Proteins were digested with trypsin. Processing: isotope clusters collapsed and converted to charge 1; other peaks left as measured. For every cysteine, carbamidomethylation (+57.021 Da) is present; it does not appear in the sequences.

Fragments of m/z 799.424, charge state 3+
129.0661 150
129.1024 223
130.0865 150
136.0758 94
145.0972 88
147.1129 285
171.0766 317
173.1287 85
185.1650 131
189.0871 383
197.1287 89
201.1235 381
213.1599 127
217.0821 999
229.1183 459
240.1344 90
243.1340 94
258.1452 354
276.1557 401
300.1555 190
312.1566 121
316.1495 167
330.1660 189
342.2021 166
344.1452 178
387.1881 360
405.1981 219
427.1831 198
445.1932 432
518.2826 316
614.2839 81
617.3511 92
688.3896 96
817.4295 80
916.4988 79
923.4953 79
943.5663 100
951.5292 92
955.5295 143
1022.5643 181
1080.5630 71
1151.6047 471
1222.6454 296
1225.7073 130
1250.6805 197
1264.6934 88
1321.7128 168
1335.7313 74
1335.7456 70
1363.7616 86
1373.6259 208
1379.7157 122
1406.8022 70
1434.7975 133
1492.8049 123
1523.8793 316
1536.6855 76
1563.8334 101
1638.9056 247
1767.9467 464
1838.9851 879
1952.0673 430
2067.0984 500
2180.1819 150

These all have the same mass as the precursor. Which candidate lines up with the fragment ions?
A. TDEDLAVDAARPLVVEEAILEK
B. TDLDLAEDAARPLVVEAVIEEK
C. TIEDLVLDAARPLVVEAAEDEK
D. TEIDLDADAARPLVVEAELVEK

Option B: TDLDLAEDAARPLVVEAVIEEK. Matches (b and y ions) = 4 for A, 19 for B, 2 for C and 9 for D.

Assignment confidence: near certain
Labelled peaks:
- 129.1024: y1-H2O
- 130.0865: y1-NH3
- 147.1129: y1
- 185.1650: internal LV-CO
- 189.0871: a2
- 201.1235: internal DL-CO
- 213.1599: internal LV
- 217.0821: b2
- 229.1183: internal DL
- 243.1340: internal IE
- 258.1452: y2-H2O
- 276.1557: y2
- 300.1555: internal DLA
- 312.1566: b3-H2O
- 330.1660: b3
- 342.2021: internal LDL
- 344.1452: internal DLD
- 387.1881: y3-H2O
- 405.1981: y3
- 427.1831: b4-H2O
- 445.1932: b4
- 518.2826: y4
- 617.3511: y5
- 688.3896: y6
- 817.4295: y7
- 916.4988: y8
- 1225.7073: y11
- 1523.8793: y14
- 1638.9056: y15
- 1767.9467: y16
- 1838.9851: y17
- 1952.0673: y18
- 2067.0984: y19
- 2180.1819: y20